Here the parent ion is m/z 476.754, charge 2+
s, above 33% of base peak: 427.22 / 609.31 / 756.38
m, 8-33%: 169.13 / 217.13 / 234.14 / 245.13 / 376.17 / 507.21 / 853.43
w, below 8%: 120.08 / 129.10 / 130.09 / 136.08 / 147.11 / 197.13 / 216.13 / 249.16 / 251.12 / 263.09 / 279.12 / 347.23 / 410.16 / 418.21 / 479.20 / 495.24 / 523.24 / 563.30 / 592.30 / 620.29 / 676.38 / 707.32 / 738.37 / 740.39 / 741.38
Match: VPFMMISK (0.99)
Mods: none; Elemental formula: C44H73N9O10S2; Calculated mass: 951.4922 Da; Explained intensity: 95%; Backbone bonds with an ion: 6 of 7; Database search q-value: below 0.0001; Protein match: Acetyl-coenzyme A carboxylase carboxyl transferase subunit beta (accD, F0RB84); Protein positions: 156-163; Organism: Cellulophaga lytica; Precursor neutral mass: 951.493 Da; Order not fixed by the main ion series: none
Interpreted peaks:
mz,ion
427.22,y7²⁺
756.38,y6
609.31,y5
853.43,y7
217.13,internal PF-CO
245.13,internal PF
234.14,y2
507.21,internal PFMM
376.17,internal PFM
169.13,a2
620.29,internal PFMMI
410.16,internal FMM
347.23,y3
197.13,b2
129.10,y1-H2O
147.11,y1
120.08,immonium F
279.12,internal FM
130.09,y1-NH3
216.13,y2-H2O
707.32,internal PFMMIS
418.21,y7-H2O²⁺
263.09,internal MM
251.12,internal FM-CO
523.24,internal FMMI
738.37,y6-H2O

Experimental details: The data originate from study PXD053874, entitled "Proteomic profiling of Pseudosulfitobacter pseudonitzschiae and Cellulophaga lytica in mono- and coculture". Species listed for the study: Cellulophaga lytica and Pseudosulfitobacter pseudonitzschiae. The sample: material: cells from agar colonies; medium: RMAR agar (1.2% agar). The digestion used trypsin. Setup: Orbitrap Exploris 480, HCD.